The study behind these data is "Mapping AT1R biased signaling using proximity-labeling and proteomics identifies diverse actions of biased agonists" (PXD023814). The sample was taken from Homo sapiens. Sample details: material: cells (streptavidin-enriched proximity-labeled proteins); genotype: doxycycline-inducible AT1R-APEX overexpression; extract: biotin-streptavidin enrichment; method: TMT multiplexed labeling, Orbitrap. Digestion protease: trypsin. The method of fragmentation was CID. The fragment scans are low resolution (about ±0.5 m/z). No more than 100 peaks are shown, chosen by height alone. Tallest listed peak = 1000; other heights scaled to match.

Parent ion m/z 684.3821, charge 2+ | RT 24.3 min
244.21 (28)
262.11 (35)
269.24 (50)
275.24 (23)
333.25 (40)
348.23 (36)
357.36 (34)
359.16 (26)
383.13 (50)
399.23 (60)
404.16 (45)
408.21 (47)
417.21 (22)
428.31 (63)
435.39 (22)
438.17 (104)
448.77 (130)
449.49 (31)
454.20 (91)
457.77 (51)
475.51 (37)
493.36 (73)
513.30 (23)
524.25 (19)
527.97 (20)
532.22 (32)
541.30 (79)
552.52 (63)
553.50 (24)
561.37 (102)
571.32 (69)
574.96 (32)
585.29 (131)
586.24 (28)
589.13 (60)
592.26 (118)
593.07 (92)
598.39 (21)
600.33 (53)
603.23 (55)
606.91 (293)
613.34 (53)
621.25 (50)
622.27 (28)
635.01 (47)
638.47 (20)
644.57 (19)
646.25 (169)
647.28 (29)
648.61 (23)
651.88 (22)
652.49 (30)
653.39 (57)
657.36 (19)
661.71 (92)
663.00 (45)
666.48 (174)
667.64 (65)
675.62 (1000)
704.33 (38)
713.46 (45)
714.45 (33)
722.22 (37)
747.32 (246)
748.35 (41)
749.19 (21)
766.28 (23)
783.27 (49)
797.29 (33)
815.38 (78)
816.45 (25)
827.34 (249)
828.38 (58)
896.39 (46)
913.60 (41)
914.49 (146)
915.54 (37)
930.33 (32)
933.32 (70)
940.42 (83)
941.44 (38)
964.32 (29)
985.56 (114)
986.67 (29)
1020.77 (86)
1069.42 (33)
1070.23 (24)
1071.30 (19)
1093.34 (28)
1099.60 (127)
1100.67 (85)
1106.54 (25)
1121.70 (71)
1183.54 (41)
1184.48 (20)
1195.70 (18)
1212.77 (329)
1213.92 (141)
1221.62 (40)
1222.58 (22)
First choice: [TMT6plex]-ELQNTVANLH 99%
Modified residues: a TMT 6/10/11-plex tag on the N-terminus | Monoisotopic mass: 1366.7408 Da | Precursor mass error: +6.5 ppm | Share of listed intensity explained: 36% | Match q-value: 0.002 | Precursor neutral mass: 1366.750 Da | Termini: one end was not made by the enzyme
Peak labels:
675.62: p-H2O(2+)
1212.77: b9
914.49: b6
1213.92: b9 iso1
448.77: y8(2+)
1099.60: b8
985.56: b7
454.20: y4
1100.67: b8 iso1
815.38: b5
600.33: b3
269.24: y2
383.13: y3
915.54: b6 iso1
986.67: b7 iso1
359.16: b1
816.45: b5 iso1
1195.70: b9-NH3